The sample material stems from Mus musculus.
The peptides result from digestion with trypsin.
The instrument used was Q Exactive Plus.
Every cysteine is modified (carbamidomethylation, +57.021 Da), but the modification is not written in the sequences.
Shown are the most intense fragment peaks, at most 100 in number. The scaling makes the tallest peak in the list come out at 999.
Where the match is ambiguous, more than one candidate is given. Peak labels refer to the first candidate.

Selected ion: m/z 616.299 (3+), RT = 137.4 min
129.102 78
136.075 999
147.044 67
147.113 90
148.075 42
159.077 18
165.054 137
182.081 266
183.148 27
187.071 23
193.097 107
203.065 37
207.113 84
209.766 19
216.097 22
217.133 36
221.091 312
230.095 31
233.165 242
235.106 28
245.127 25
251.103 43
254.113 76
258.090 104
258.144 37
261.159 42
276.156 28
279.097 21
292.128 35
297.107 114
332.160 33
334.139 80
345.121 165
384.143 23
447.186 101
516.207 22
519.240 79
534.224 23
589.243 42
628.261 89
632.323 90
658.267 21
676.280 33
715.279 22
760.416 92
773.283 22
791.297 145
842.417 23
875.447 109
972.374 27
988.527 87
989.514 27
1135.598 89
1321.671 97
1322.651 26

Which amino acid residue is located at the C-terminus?
That is lysine (K).

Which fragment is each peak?
129.102 y1-H2O | 136.075 immonium Y | 147.113 y1 | 159.077 internal AS | 187.071 internal GE | 193.097 a2 | 207.113 internal SF-CO | 216.097 internal GAS | 221.091 b2 | 233.165 internal FI-CO | 235.106 internal SF | 258.144 y2-H2O | 261.159 internal FI | 276.156 y2 | 292.128 b3 | 334.139 internal FGE | 519.240 y4 | 632.323 y5 | 760.416 y6 | 842.417 y15 2+ | 875.447 y7 | 988.527 y8 | 1135.598 y9 | 1321.671 y11

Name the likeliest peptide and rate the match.
YGASFGEFIDKLNEEK
Confidence in the match: 0.99